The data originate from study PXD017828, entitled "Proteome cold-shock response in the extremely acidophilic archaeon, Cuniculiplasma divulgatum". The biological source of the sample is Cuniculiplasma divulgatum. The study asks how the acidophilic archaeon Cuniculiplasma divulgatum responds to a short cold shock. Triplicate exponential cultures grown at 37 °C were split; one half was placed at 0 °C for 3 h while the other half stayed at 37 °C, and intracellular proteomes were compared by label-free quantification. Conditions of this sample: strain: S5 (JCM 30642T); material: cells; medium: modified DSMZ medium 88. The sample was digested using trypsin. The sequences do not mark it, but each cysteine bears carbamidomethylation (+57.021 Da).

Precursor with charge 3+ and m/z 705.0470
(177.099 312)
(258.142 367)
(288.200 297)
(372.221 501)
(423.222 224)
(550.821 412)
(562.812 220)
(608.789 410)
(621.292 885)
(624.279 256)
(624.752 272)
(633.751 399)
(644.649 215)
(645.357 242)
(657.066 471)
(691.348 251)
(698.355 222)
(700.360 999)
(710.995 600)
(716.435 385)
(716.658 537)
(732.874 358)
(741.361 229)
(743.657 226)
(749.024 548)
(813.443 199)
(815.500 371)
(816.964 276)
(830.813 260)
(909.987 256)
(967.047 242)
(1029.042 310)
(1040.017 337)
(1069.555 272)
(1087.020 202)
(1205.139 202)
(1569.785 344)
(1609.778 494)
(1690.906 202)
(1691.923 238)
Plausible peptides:
* LVRPDVAENVENQLIQLY (35%)
Neutral mass: 2112.119 Da
Identified fragments:
(177.099 312) "?"
(258.142 367) "?"
(288.200 297) "?"
(372.221 501) "?"
(423.222 224) "y3"
(550.821 412) "?"
(562.812 220) "?"
(608.789 410) "?"
(621.292 885) "?"
(624.279 256) "?"
(624.752 272) "?"
(633.751 399) "?"
(644.649 215) "?"
(645.357 242) "?"
(657.066 471) "?"
(691.348 251) "?"
(698.355 222) "?"
(700.360 999) "?"
(710.995 600) "?"
(716.435 385) "?"
(716.658 537) "?"
(732.874 358) "b13++"
(741.361 229) "?"
(743.657 226) "?"
(749.024 548) "?"
(813.443 199) "?"
(815.500 371) "?"
(816.964 276) "?"
(830.813 260) "?"
(909.987 256) "b16++"
(967.047 242) "?"
(1029.042 310) "?"
(1040.017 337) "?"
(1069.555 272) "?"
(1087.020 202) "?"
(1205.139 202) "?"
(1569.785 344) "?"
(1609.778 494) "?"
(1690.906 202) "b15"
(1691.923 238) "b15 iso1"